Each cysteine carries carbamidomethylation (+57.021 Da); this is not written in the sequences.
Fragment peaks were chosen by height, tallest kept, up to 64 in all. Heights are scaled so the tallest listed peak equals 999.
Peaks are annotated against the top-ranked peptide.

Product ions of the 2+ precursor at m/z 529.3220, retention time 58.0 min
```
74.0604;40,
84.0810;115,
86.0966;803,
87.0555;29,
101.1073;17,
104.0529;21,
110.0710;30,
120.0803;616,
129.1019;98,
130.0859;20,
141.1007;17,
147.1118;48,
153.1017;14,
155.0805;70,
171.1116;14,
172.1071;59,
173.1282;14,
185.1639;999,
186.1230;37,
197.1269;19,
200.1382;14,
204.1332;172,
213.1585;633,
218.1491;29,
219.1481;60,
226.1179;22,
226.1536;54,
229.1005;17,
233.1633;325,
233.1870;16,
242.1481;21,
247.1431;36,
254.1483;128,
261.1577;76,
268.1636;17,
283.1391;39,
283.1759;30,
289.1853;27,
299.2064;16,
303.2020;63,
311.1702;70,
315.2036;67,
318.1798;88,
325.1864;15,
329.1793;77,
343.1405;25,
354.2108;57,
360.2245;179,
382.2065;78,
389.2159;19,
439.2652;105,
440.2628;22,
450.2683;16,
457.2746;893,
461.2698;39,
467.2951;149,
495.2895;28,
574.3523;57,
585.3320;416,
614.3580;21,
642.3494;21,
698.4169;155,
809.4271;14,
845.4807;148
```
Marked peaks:
147.1118: y1
204.1332: y2
303.2020: y3
457.2746: y5
585.3320: y7
845.4807: y9
213.1585: b2
360.2245: b3
698.4169: b7
129.1019: y1-H2O
130.0859: y1-NH3
185.1639: a2
155.0805: internal PG
171.1116: internal LG
219.1481: internal VF-CO
226.1179: internal GAP
233.1633: internal FL-CO
242.1481: internal LGA
247.1431: internal VF
254.1483: internal PGV
261.1577: internal FL
283.1391: internal GAPG
311.1702: internal PGVG
318.1798: internal FLG
325.1864: internal APGV
389.2159: internal FLGA
84.0810: immonium K-NH3
86.0966: immonium L/I
101.1073: immonium K
120.0803: immonium F
Matches:
#1 LVFLGAPGVGK - 0.99
Modified residues: none | Cleavages seen: 8 of 10 | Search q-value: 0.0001 | Protein's organism: Nitrospira moscoviensis
Apparently also in the isolation window: KGLPAPMNTVLTAAAK (3+, m/z 528.30): b2 186.1230, y2 218.1491, y3 289.1853, b3 299.2064, y5 461.2698, b5 467.2951, y6 574.3523, b8 809.4271

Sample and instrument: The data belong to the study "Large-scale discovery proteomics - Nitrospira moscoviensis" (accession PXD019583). The sample material stems from Nitrospira moscoviensis. Sample conditions: run type: fraction series; strain: M-1; genome: NZ_CP011801.1; material: cells; medium: NOB mineral salts medium with nitrite; setting: membrane bioreactor, steady state; extract: soluble protein fraction, high pH reversed-phase fractionated; fraction: high pH fraction 7. Protein cleavage by trypsin. Recorded on Q Exactive.